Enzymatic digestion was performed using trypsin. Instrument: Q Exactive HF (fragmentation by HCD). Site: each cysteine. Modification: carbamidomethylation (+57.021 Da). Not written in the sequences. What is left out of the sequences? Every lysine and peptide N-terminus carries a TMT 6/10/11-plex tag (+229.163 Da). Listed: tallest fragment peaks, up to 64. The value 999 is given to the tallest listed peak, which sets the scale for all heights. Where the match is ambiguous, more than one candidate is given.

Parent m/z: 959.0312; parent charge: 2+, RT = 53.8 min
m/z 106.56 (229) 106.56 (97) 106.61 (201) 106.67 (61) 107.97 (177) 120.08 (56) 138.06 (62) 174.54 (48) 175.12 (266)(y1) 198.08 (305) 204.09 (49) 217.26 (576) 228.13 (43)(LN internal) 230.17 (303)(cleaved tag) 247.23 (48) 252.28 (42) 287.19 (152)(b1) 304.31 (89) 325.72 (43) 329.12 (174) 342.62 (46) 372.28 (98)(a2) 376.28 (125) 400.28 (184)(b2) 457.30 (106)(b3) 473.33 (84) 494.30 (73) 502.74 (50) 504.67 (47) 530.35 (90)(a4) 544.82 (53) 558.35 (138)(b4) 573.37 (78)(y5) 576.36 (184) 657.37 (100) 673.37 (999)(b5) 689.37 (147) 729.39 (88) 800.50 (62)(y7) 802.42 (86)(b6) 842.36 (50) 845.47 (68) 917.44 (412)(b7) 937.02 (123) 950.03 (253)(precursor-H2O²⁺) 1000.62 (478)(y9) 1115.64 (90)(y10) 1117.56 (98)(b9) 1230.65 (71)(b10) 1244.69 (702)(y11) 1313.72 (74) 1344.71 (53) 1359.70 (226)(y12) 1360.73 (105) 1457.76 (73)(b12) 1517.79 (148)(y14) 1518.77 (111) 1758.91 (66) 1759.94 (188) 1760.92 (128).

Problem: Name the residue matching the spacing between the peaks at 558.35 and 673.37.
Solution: The match is aspartate (D): gap 115.02, residue mass 115.03.

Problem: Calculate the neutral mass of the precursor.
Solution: 1916.048 Da, which is the difference m/z − 1.00728 multiplied by 2.

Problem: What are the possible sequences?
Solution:
1) GLGTDEDSILNLLTAR, 99%

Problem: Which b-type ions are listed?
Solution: b1, b2, b3, b4, b5, b6, b7, b9, b10 and b12.